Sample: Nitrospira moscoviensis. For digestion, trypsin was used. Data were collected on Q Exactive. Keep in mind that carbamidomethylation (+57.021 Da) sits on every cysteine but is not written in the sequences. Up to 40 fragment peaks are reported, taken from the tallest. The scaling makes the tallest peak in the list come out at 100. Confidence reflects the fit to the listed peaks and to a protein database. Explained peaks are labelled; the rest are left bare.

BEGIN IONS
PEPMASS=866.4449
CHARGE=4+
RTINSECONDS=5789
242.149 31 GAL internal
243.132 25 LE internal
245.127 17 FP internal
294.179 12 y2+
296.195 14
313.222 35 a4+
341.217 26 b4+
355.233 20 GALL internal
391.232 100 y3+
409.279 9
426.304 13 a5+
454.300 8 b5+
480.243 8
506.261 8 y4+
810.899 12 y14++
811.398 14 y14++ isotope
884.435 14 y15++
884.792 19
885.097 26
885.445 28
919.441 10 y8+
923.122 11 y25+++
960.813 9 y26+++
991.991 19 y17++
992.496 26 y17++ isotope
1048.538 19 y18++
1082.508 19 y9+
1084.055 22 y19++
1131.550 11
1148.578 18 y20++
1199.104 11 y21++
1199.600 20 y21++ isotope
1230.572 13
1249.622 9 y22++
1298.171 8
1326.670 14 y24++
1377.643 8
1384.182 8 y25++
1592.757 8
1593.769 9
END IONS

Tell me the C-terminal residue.
Residue: lysine (K).

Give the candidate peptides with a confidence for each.
VGALLELDGPTTEALSKFPVRADYPNTTDPFK
Confidence: very strong
Competing matches: none found

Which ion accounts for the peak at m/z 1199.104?
m/z 1199.104 is y21++: the last 21 residues (TEALSKFPVRADYPNTTDPFK), charge 2+.

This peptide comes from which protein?
Cyanate hydratase (cynS, A0A0K2GAS4), residues 53 to 84.

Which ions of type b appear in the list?
b4 and b5.

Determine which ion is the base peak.
m/z 391.232: y3+, the last 3 residues (PFK), charge 1+.